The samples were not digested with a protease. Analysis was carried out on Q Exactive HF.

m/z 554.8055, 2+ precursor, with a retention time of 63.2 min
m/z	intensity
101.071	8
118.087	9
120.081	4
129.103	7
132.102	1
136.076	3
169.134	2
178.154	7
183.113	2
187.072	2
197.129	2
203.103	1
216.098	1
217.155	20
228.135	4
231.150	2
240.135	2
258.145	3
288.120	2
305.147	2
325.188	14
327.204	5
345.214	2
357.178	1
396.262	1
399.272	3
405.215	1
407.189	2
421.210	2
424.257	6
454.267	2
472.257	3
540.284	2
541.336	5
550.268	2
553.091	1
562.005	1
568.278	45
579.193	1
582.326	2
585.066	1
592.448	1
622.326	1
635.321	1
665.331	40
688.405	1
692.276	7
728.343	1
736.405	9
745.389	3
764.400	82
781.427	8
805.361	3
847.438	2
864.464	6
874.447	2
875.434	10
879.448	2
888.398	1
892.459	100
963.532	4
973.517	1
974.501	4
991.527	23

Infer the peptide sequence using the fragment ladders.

The precursor m/z of 554.8055 at charge 2+ translates to a neutral mass of 1107.596 Da.

y series, read from the C-terminus, starting from water plus a proton (19.018):
y1 118.087: +99.069 = V
y2 217.155: +99.068 = V
y3 345.214: +128.059 = Q
y5 541.336: +196.122 = possibly P + V
y6 688.405: +147.069 = F
Gap from the last y ion to MH+: 420.20 = an unassigned stretch

Here is the b series, read from the N-terminus and starting from a proton (1.007):
b2 258.145: +257.138 = possibly E + K, or R + T
b3 421.210: +163.065 = Y
b4 568.278: +147.068 = F
b5 665.331: +97.053 = P
b6 764.400: +99.069 = V
b7 892.459: +128.059 = Q
b8 991.527: +99.068 = V
From the final b ion to the whole peptide (MH+ minus water): 99.07 = V

Result: <257.138>YFPVQVV, incomplete where a mass is shown.

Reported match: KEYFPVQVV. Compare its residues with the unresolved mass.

Gap 257.138 -> KE (257.138)
Total: 1107.596 Da calculated, 1107.596 Da from the precursor.

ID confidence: 99%
Marked peaks: 101.07 [immonium Q] | 118.09 [y1] | 120.08 [immonium F] | 136.08 [immonium Y] | 169.13 [int(PV-CO)] | 197.13 [int(PV)] | 217.16 [y2] | 228.14 [int(VQ)] | 240.14 [b2-H2O] | 258.15 [b2] | 325.19 [int(PVQ)] | 327.20 [y3-H2O] | 345.21 [y3] | 421.21 [b3] | 424.26 [int(PVQV)] | 472.26 [int(FPVQ)] | 540.28 [a4] | 541.34 [y5] | 550.27 [b4-H2O] | 568.28 [b4] | 665.33 [b5] | 688.41 [y6] | 736.41 [a6] | 764.40 [b6] | 864.46 [a7] | 874.45 [b7-H2O] | 875.43 [b7-NH3] | 892.46 [b7] | 963.53 [a8] | 973.52 [b8-H2O] | 974.50 [b8-NH3] | 991.53 [b8]